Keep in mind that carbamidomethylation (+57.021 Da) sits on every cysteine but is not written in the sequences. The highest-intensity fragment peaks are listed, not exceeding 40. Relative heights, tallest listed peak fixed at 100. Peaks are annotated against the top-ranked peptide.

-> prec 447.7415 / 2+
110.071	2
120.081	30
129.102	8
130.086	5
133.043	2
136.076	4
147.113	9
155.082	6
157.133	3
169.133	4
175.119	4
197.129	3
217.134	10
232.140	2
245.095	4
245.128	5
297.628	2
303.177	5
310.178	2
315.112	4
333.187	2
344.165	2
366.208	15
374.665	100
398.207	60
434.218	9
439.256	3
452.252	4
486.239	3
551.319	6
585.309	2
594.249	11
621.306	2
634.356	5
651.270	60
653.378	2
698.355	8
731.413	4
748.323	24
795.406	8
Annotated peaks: 147.113 is y(1) +K, 310.178 is y(2) +Y, 452.252 is y(4) +AA, 551.319 is y(5) +V, 698.355 is y(6) +M(+15.99), 795.406 is y(7) +P, 398.207 is y(7)++, 197.129 is b(2) +VP, 344.165 is b(3) +M(+15.99), 585.309 is b(6) +VAA, 129.102 is y(1)-H2O, 130.086 is y(1)-NH3, 634.356 is y(6)-CH4SO, 731.413 is y(7)-CH4SO, 366.208 is y(7)-CH4SO++, 169.133 is a(2), 486.239 is int. PM(+15.99)VAA, 136.076 is immonium Y
First choice: VPM(+15.99)VAAYK - almost certain
Modifications: oxidation on M3 | Error: +0.4 ppm | Share of listed intensity explained: 34% | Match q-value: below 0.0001 | Observed mass: 893.468 Da
Apparently also in the isolation window: FPGCMAGR/2 at m/z 448.20, with 175.119 is y(1), 232.140 is y(2), 245.128 is b(2), 303.177 is y(3), 434.218 is y(4), 594.249 is y(5), 651.270 is y(6), 748.323 is y(7)

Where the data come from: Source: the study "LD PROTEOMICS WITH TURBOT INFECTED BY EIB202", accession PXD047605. The sample under study is from Scophthalmus maximus. Sample details: material: liver lipid droplets; time: 48 hours post-injection; treatment: PBS injection (control). Proteins were cut into peptides with trypsin. MS/MS on Q Exactive HF, fragmentation by HCD.